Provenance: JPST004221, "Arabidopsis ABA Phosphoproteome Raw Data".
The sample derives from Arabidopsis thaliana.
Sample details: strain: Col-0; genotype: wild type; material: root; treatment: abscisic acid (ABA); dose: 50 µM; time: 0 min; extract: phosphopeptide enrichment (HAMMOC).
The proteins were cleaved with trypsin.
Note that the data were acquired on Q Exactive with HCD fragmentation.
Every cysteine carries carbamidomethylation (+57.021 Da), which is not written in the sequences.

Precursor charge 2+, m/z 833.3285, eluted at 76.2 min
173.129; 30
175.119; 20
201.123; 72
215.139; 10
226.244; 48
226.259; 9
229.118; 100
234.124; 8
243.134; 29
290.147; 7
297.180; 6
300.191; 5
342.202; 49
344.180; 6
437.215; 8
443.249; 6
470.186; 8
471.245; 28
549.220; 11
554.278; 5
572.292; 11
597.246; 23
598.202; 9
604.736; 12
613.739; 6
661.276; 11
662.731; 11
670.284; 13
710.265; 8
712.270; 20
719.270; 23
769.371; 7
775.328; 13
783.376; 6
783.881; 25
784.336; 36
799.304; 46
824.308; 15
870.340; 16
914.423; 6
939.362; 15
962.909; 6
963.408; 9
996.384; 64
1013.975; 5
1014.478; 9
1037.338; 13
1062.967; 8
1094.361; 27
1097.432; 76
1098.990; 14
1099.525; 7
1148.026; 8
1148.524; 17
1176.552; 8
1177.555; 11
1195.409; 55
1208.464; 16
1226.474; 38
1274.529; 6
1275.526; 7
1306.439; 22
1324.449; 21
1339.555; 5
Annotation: y1 at 175.119; a2 at 201.123; internal LE-CO at 215.139; b2 at 229.118; internal LE at 243.134; y2 at 290.147; b3 at 342.202; internal LET at 344.180; y3 at 437.215; a4 at 443.249; y8-H3PO4²⁺ at 470.186; b4 at 471.245; y10-H3PO4²⁺ at 549.220; b5-H2O at 554.278; b5 at 572.292; y4 at 597.246; y10²⁺ at 598.202; y11-H3PO4²⁺ at 613.739; y11²⁺ at 662.731; y12-H3PO4²⁺ at 670.284; y12-H2O²⁺ at 710.265; y5 at 712.270; y12²⁺ at 719.270; b8-H3PO4 at 769.371; prec-H3PO4²⁺ at 784.336; y6 at 799.304; y7 at 870.340; y8-H3PO4 at 939.362; y9-H3PO4 at 996.384; y8 at 1037.338; y9 at 1094.361; y10-H3PO4 at 1097.432; y10 at 1195.409; y11-H3PO4 at 1226.474; y11-H2O at 1306.439; y11 at 1324.449; y12-H3PO4 at 1339.555
What it could be:
* DLLETGS[+79.9663]ASDCFDR 0.99
Monoisotopic mass: 1664.6389 Da; Matched intensity: 74%; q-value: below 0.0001; Precursor neutral mass: 1664.642 Da; Order not fixed by the main ion series: D1-L2